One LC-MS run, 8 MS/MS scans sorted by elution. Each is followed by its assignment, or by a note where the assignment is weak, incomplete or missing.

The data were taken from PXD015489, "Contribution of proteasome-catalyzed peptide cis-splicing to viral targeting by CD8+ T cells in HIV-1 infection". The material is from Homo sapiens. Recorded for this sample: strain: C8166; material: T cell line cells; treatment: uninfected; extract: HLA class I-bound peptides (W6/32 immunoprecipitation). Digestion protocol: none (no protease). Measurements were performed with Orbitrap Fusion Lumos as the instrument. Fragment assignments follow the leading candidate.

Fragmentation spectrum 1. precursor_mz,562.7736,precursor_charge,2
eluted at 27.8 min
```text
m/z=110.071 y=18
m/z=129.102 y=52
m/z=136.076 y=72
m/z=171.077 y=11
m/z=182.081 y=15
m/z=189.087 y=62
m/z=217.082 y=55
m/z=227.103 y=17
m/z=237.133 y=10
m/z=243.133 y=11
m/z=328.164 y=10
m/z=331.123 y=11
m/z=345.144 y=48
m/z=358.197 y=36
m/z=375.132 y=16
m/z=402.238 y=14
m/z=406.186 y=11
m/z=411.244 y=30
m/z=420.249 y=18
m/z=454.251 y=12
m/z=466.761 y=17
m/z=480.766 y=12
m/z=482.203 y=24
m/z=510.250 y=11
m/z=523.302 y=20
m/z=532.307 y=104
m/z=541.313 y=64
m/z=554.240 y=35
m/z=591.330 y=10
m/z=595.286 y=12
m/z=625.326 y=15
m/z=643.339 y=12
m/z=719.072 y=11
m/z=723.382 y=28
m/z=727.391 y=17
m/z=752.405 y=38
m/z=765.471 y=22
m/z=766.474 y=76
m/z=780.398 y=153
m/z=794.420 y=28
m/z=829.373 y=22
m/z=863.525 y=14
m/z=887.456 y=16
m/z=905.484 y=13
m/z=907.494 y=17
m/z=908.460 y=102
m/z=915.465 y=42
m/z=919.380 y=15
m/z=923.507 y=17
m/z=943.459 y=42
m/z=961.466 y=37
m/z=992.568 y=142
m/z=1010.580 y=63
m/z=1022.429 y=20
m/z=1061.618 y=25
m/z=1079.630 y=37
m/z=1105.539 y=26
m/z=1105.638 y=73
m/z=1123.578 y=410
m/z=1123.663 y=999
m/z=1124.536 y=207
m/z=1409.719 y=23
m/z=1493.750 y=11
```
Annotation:
| m/z | ion |
|---|---|
| 182.081 | y1 |
| 345.144 | y2 |
| 482.203 | y3 |
| 595.286 | y4 |
| 723.382 | y5 |
| 794.420 | y6 |
| 908.460 | y7 |
| 217.082 | b2 |
| 331.123 | b3 |
| 643.339 | b6 |
| 780.398 | b7 |
| 943.459 | b8 |
| 510.250 | y8-H2O++ |
| 625.326 | b6-H2O |
| 189.087 | a2 |
| 752.405 | a7 |
| 915.465 | a8 |
| 1124.536 | parent |
| 110.071 | imm. H |
| 136.076 | imm. Y |
Peptide call: SENAKLHYY (prob. 99%)
Backbone bonds with an ion: 7 of 8 | Organism: Homo sapiens

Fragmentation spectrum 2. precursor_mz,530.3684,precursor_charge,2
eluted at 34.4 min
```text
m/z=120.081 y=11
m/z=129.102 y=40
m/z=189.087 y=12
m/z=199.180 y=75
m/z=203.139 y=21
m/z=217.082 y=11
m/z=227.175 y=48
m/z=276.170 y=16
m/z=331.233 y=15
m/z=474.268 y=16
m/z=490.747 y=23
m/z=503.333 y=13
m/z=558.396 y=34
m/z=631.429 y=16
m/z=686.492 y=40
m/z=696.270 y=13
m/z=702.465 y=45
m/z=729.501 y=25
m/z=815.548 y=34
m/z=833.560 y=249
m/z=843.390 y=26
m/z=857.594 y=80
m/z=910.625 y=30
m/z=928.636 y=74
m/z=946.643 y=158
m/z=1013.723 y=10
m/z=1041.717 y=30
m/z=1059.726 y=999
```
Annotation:
| m/z | ion |
|---|---|
| 203.139 | y2 |
| 331.233 | y3 |
| 558.396 | y5 |
| 686.492 | y6 |
| 833.560 | y7 |
| 946.643 | y8 |
| 227.175 | b2 |
| 729.501 | b6 |
| 857.594 | b7 |
| 928.636 | b8 |
| 910.625 | b8-H2O |
| 199.180 | a2 |
| 1059.726 | parent |
| 503.333 | int. FKKV |
| 120.081 | imm. F |
Peptide call: LLFKKVKAL (prob. 99%)
Backbone bonds with an ion: 7 of 8 | Organism: Homo sapiens

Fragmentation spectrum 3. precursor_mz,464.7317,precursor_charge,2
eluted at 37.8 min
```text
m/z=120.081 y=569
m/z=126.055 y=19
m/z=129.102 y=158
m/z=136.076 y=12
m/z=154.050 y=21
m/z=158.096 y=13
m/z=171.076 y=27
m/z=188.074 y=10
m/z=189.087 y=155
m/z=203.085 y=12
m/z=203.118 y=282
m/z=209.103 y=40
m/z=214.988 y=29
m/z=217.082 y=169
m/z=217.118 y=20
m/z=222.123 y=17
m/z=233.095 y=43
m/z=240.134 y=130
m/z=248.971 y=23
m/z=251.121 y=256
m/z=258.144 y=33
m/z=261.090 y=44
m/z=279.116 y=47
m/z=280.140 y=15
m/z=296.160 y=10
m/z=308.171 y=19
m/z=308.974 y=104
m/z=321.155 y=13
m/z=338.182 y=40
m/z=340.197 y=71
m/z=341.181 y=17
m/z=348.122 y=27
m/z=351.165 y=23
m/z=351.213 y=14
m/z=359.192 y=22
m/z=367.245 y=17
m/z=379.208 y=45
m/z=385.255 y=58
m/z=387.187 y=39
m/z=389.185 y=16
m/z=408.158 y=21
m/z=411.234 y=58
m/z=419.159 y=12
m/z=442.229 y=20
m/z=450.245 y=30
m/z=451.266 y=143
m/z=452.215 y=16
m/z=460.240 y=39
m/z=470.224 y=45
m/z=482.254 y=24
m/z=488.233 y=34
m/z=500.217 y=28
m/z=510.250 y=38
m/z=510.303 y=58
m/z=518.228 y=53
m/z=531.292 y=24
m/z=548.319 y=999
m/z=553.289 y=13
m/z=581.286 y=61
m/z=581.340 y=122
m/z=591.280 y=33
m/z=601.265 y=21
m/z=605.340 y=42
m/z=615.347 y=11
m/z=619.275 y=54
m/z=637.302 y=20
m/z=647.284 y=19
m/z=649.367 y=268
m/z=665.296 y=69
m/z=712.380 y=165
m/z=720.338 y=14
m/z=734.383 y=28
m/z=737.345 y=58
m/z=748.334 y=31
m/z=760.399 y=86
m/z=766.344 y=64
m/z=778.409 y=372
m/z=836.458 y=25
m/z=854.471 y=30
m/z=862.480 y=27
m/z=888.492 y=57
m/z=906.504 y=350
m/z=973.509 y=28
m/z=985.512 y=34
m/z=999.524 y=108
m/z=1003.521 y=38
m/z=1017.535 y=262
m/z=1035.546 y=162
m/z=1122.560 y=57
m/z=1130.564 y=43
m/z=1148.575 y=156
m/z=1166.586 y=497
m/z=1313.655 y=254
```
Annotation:
| m/z | ion |
|---|---|
| 340.197 | y3 |
| 411.234 | y4 |
| 510.303 | y5 |
| 581.340 | y6 |
| 712.380 | y7 |
| 217.082 | b2 |
| 348.122 | b3 |
| 419.159 | b4 |
| 518.228 | b5 |
| 500.217 | b5-H2O |
| 189.087 | a2 |
Peptide call: SEMAVAHAL (prob. 90%)
Backbone bonds with an ion: 5 of 8 | Organism: Homo sapiens

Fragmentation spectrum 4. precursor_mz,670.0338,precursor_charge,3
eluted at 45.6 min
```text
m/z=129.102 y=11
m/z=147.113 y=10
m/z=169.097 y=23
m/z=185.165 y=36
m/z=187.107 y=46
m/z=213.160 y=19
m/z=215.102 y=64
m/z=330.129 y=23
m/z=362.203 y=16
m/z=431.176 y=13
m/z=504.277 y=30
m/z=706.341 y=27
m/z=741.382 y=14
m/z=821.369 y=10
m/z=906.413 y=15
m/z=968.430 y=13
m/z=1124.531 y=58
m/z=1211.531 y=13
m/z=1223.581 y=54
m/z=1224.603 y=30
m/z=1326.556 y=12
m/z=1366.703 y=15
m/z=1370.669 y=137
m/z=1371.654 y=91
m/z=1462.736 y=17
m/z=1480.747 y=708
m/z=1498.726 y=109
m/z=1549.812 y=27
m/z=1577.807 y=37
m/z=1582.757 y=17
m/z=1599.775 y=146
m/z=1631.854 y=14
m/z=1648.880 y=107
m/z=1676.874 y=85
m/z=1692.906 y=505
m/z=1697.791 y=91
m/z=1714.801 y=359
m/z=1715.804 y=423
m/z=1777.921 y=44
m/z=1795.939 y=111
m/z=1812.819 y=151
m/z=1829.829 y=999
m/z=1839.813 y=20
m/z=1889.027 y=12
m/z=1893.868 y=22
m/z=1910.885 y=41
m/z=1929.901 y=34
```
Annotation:
| m/z | ion |
|---|---|
| 1795.939 | y17 |
| 213.160 | b2 |
| 1692.906 | b16 |
| 1889.027 | b18 |
| 1777.921 | y17-H2O |
| 185.165 | a2 |
Peptide call: LVPGTYKITASARGYNPVT (prob. 60%)

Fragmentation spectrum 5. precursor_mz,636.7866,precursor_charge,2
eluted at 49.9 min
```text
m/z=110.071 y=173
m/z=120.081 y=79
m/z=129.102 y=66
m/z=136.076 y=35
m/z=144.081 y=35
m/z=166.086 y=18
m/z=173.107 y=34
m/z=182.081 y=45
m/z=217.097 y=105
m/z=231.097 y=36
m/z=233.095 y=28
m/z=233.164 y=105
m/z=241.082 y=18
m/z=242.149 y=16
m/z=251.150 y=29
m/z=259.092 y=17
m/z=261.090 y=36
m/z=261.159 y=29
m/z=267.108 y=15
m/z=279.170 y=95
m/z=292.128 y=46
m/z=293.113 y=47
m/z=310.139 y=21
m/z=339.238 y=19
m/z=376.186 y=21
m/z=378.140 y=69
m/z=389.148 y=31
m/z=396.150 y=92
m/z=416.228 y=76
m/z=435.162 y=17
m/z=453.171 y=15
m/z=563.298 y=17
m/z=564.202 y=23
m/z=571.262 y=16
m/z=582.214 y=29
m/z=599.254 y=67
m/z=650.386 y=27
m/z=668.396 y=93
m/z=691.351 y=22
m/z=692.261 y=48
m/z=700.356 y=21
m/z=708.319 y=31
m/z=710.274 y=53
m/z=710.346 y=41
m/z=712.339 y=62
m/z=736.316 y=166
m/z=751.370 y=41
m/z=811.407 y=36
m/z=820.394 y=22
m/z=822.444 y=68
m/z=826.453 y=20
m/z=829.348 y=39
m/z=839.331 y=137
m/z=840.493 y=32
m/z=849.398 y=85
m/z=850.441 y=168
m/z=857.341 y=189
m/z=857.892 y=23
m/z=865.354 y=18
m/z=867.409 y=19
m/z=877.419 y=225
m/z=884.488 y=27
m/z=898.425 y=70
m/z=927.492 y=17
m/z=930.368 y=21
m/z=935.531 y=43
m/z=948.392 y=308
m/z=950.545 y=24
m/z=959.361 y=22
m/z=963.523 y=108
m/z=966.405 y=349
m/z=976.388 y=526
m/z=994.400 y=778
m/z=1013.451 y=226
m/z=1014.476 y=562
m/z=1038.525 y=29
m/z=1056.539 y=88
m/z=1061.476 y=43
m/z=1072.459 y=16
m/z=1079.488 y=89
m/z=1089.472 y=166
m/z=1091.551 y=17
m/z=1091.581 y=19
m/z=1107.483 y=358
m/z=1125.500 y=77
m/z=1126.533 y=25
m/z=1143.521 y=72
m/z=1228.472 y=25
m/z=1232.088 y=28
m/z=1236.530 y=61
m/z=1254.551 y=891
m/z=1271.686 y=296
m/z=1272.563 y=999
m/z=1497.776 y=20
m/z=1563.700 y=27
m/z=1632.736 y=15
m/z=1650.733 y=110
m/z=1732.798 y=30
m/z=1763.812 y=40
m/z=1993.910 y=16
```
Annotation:
| m/z | ion |
|---|---|
| 166.086 | y1 |
| 279.170 | y2 |
| 416.228 | y3 |
| 563.298 | y4 |
| 691.351 | y5 |
| 820.394 | y6 |
| 877.419 | y7 |
| 1014.476 | y8 |
| 1143.521 | y9 |
| 259.092 | b2 |
| 396.150 | b3 |
| 453.171 | b4 |
| 582.214 | b5 |
| 710.274 | b6 |
| 857.341 | b7 |
| 994.400 | b8 |
| 1107.483 | b9 |
| 1125.500 | y9-H2O |
| 241.082 | b2-H2O |
| 378.140 | b3-H2O |
| 435.162 | b4-H2O |
| 564.202 | b5-H2O |
| 692.261 | b6-H2O |
| 839.331 | b7-H2O |
| 976.388 | b8-H2O |
| 1089.472 | b9-H2O |
| 231.097 | a2 |
| 829.348 | a7 |
| 966.405 | a8 |
| 1079.488 | a9 |
| 1272.563 | parent |
| 251.150 | int. HL |
| 267.108 | int. EH |
| 110.071 | imm. H |
| 120.081 | imm. F |
Peptide call: EEHGEQFHLF (prob. 99%)
Backbone bonds with an ion: 9 of 9 | Organism: Homo sapiens
Likely also present: FLDSTGSRLDY, charge 2, m/z 637.31; its peaks: y1 182.081, b2 261.159, b3 376.186, b7 708.319, y6 710.346, y8 898.425, y9 1013.451, y10 1126.533

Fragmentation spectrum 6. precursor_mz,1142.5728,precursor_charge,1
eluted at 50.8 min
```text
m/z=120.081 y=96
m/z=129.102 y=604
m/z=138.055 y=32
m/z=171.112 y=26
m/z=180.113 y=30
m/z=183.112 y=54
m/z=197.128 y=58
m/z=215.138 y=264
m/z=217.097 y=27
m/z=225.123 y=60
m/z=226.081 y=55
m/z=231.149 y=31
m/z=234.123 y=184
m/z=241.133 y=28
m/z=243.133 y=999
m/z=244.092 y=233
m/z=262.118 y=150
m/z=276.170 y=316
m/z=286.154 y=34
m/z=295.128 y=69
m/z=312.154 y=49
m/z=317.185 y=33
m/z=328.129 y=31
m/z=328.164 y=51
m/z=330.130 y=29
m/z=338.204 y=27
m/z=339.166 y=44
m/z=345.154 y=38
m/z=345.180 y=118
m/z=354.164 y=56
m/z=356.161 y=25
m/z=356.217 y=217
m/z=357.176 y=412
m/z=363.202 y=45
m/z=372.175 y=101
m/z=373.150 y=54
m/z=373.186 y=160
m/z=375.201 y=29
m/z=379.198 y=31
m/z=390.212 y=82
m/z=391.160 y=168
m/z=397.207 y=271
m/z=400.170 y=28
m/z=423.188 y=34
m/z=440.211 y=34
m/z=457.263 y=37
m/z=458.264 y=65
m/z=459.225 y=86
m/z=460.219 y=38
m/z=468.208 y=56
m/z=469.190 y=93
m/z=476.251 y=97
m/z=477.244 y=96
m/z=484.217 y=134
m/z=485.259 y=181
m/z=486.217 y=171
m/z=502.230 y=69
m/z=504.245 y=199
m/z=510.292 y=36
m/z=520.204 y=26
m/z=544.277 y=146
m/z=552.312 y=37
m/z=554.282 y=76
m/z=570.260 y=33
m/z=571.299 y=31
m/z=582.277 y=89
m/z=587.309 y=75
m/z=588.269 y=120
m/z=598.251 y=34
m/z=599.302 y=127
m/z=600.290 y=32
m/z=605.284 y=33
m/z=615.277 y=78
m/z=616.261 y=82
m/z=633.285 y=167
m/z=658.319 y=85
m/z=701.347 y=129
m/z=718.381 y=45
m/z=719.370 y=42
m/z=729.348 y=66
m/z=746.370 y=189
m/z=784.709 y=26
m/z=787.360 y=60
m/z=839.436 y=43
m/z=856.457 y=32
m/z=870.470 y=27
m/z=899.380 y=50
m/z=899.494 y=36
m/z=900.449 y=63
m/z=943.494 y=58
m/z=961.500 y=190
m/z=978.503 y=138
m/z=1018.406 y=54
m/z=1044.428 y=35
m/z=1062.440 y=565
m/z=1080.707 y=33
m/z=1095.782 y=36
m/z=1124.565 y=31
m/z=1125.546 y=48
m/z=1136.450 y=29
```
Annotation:
| m/z | ion |
|---|---|
| 397.207 | y3 |
| 544.277 | y4 |
| 658.319 | y5 |
| 787.360 | y6 |
| 900.449 | y7 |
| 243.133 | b2 |
| 356.217 | b3 |
| 485.259 | b4 |
| 599.302 | b5 |
| 746.370 | b6 |
| 961.500 | b8 |
| 379.198 | y3-H2O |
| 582.277 | b5-NH3 |
| 729.348 | b6-NH3 |
| 856.457 | b7-H2O |
| 943.494 | b8-H2O |
| 215.138 | a2 |
| 457.263 | a4 |
| 1124.565 | parent-H2O |
| 1125.546 | parent-NH3 |
| 339.166 | int. IEN-H2O |
| 354.164 | int. EIE-H2O |
| 357.176 | int. IEN |
| 363.202 | int. FKS |
| 372.175 | int. EIE |
| 373.150 | int. ENF-H2O |
| 390.212 | int. NFK |
| 391.160 | int. ENF |
| 477.244 | int. NFKS |
| 486.217 | int. EIEN |
| 504.245 | int. IENF |
| 120.081 | imm. F |
Peptide call: IEIENFKSY (prob. 99%)
Backbone bonds with an ion: 6 of 8 | Organism: Homo sapiens

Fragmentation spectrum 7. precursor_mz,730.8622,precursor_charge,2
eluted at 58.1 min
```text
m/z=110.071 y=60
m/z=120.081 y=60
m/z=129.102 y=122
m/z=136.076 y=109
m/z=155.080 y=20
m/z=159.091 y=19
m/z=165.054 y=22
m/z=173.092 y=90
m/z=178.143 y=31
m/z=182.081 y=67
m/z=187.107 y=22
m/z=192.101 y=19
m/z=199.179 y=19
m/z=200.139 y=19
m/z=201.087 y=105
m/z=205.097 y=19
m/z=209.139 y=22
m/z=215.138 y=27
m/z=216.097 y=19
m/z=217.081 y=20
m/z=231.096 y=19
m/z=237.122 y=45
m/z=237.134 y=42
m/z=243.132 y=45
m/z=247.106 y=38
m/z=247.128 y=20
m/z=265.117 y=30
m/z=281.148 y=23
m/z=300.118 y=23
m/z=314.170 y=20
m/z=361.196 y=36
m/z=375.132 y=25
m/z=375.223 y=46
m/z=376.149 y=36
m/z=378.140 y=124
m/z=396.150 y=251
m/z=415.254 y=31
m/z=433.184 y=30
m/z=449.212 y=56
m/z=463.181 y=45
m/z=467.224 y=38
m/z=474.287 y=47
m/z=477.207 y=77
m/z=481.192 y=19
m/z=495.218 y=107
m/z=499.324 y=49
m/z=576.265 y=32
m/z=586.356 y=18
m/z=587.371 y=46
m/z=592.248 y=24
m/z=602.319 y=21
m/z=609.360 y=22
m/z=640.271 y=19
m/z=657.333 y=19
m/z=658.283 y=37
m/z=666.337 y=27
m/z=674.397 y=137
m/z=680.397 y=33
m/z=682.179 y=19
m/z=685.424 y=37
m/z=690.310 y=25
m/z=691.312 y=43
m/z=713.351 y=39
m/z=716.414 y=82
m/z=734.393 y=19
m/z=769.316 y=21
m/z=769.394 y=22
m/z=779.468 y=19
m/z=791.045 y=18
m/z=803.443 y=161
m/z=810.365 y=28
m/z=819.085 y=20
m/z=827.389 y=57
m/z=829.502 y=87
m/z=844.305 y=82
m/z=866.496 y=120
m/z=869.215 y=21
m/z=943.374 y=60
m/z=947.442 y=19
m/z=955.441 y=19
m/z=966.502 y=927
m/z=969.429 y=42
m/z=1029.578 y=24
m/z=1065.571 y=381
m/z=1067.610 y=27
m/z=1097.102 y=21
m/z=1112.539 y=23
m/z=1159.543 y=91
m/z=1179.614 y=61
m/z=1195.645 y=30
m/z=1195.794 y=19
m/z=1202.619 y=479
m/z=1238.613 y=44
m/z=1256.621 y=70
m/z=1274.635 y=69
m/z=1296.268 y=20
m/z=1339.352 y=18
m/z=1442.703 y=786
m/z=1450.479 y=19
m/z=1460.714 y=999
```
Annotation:
| m/z | ion |
|---|---|
| 205.097 | y1 |
| 361.196 | y2 |
| 474.287 | y3 |
| 587.371 | y4 |
| 674.397 | y5 |
| 803.443 | y6 |
| 966.502 | y7 |
| 1065.571 | y8 |
| 1202.619 | y9 |
| 666.337 | y10++ |
| 396.150 | b3 |
| 495.218 | b4 |
| 658.283 | b5 |
| 1256.621 | b10 |
| 657.333 | y10-H2O++ |
| 378.140 | b3-H2O |
| 477.207 | b4-H2O |
| 640.271 | b5-H2O |
| 769.316 | b6-H2O |
| 969.429 | b8-H2O |
| 1238.613 | b10-H2O |
| 231.096 | a2 |
| 467.224 | a4 |
| 1460.714 | parent |
| 209.139 | int. HV-CO |
| 217.081 | int. ES |
| 237.134 | int. HV |
| 110.071 | imm. H |
| 136.076 | imm. Y |
| 159.091 | imm. W |
Peptide call: EEHVYESIIRW (prob. 99%)
Backbone bonds with an ion: 10 of 10 | Organism: Homo sapiens

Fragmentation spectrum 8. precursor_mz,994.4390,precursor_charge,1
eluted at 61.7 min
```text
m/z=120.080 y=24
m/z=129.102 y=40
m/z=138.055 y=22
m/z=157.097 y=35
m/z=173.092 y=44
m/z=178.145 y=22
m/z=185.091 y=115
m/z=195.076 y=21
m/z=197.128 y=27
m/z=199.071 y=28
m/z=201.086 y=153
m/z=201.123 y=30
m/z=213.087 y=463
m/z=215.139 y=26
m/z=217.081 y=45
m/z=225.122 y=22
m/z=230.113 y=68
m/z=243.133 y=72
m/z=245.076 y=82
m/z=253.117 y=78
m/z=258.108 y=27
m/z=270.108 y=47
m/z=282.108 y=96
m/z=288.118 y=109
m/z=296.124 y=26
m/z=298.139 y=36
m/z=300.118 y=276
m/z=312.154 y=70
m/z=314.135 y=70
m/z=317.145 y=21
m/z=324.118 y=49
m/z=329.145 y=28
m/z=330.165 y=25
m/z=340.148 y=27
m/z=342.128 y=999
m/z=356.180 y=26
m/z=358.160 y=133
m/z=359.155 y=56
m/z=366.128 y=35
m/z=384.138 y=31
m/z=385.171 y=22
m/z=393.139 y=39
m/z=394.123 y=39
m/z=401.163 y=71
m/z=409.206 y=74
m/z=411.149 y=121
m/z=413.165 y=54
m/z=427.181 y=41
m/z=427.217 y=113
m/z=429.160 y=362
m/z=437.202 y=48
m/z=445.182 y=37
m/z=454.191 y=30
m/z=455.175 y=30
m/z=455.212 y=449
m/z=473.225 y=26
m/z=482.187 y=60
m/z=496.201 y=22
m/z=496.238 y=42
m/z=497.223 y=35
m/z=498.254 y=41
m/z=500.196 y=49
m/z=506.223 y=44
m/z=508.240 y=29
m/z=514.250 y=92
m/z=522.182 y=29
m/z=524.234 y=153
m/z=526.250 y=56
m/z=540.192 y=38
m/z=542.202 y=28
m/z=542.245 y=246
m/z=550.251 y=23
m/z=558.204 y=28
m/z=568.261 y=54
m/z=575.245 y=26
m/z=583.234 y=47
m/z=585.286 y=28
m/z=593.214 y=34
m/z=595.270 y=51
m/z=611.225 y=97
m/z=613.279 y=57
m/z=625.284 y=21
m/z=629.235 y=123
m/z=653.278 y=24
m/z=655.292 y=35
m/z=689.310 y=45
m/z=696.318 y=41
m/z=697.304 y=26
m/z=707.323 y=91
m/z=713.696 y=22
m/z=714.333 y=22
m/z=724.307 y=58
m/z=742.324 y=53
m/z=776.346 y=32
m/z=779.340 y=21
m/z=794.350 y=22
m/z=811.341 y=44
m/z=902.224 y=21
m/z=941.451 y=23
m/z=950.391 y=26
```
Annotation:
| m/z | ion |
|---|---|
| 253.117 | y2 |
| 707.323 | y6 |
| 794.350 | y7 |
| 201.086 | b2 |
| 288.118 | b3 |
| 385.171 | b4 |
| 500.196 | b5 |
| 629.235 | b6 |
| 742.324 | b7 |
| 689.310 | y6-H2O |
| 776.346 | y7-H2O |
| 482.187 | b5-H2O |
| 611.225 | b6-H2O |
| 724.307 | b7-H2O |
| 811.341 | b8-H2O |
| 173.092 | a2 |
| 714.333 | a7 |
| 120.080 | imm. F |
Peptide call: AESPDELSF (prob. 99%)
Backbone bonds with an ion: 6 of 8 | Organism: Homo sapiens